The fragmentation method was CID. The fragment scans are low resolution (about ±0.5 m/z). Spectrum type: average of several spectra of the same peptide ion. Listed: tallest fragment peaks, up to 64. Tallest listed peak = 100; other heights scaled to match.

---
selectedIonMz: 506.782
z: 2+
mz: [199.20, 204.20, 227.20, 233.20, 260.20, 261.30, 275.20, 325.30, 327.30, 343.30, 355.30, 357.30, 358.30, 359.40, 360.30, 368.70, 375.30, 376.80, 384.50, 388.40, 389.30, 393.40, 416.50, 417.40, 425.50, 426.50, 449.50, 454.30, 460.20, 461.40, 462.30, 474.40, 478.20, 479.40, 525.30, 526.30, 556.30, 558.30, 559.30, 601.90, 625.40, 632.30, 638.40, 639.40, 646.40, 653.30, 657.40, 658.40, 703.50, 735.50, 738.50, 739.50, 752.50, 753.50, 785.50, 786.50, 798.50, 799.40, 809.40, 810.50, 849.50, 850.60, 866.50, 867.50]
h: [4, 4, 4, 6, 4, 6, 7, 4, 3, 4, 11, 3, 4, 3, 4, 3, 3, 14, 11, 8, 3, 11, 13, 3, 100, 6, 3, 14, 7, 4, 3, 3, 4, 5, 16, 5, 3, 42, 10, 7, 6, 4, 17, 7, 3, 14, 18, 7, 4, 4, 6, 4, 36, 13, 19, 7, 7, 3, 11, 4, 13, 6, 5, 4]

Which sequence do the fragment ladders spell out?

A neutral mass of 1011.549 Da follows from the precursor at m/z 506.782 with charge 2+.

Take water plus a proton (19.018) as the start and read the y series from the C-terminus:
y2 204.20: +185.18 = possibly A + N, or G + K/Q (order not shown)
y3 275.20: +71.00 = A
y4 388.40: +113.20 = L/I
y5 525.30: +136.90 = H
y6 638.40: +113.10 = L/I
y7 752.50: +114.10 = N
y8 849.50: +97.00 = P
Going from the last y ion to the whole peptide (MH+): 163.06 = Y

b ladder from the N-terminus, baseline proton = 1.007:
b ion 375.30: +374.29 = an unresolved gap
b ion 625.40: +250.10 = possibly C + F, or C + M(+15.99), or H + L/I, or S + Y (order not shown)
b ion 738.50: +113.10 = L/I
b ion 809.40: +70.90 = A
b ion 866.50: +57.10 = G
Delta mass, final b ion to full peptide (MH+ minus water): 128.05 = K/Q

The assignment is YPNLHLAGK, and calculation gives its mass as 1011.550 Da. Note that the steps do not separate L from I or K from Q.

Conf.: secure
Identified fragments: y2+ = 204.20 | a2+ = 233.20 | y3+ = 275.20 | b3+ = 375.30 | y7++ = 376.80 | y4+ = 388.40 | y4+ isotope = 389.30 | y8++ = 425.50 | y5+ = 525.30 | y5+ isotope = 526.30 | b5+ = 625.40 | y6+ = 638.40 | y6+ isotope = 639.40 | y7-NH3+ = 735.50 | b6+ = 738.50 | y7+ = 752.50 | y7+ isotope = 753.50 | b7+ = 809.40 | b7+ isotope = 810.50 | y8+ = 849.50 | y8+ isotope = 850.60 | b8+ = 866.50 | b8+ isotope = 867.50